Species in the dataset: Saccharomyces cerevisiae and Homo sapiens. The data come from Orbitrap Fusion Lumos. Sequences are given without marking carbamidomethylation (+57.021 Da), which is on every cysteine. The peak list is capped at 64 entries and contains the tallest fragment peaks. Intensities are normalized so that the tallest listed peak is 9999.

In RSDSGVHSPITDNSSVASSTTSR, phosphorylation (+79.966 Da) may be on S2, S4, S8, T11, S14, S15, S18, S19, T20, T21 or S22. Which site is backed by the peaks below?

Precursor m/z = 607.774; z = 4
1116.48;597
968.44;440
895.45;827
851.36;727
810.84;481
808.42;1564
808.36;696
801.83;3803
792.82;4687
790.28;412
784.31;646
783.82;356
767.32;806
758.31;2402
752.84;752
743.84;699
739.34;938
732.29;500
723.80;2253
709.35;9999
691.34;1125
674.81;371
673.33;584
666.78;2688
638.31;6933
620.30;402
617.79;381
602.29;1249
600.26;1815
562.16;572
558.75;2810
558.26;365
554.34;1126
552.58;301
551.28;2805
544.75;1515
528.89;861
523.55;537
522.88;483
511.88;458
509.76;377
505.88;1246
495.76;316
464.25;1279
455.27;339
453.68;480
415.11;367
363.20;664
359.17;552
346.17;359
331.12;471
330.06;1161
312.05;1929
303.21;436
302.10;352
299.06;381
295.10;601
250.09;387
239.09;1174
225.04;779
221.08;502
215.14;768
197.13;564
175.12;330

The site is S8, and the peptide is written RSDSGVHS[Phospho]PITDNSSVASSTTSR. The ions b8²⁺ at 453.68, b10²⁺ at 558.75 and b10 at 1116.48 fit S8 and not T11. Looking at b6 at 602.29 and b7 at 739.34, the match is with S8, not with S4. Putting the modification on S8 matches b3 at 359.17, b6 at 602.29 and b7 at 739.34; putting it on S2 does not.

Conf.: 99%
Fragment ions:
709.35 → y7
638.31 → y6
801.83 → b15-H2O²⁺
558.75 → b10²⁺
551.28 → y5
666.78 → b12²⁺
758.31 → b14-H2O²⁺
723.80 → b13²⁺
600.26 → b11-H2O²⁺
808.42 → y8
464.25 → y4
602.29 → b6
691.34 → y7-H2O
739.34 → b7
895.45 → y9
767.32 → b14²⁺
215.14 → internal IT
851.36 → b16-H2O²⁺
363.20 → y3
1116.48 → b10
197.13 → internal IT-H2O
359.17 → b3
810.84 → b15²⁺
453.68 → b8²⁺
331.12 → internal TDN
511.88 → b14³⁺
620.30 → y6-H2O
617.79 → b12-H3PO4²⁺
509.76 → b10-H3PO4²⁺
674.81 → b13-H3PO4²⁺
346.17 → y3-NH3
175.12 → y1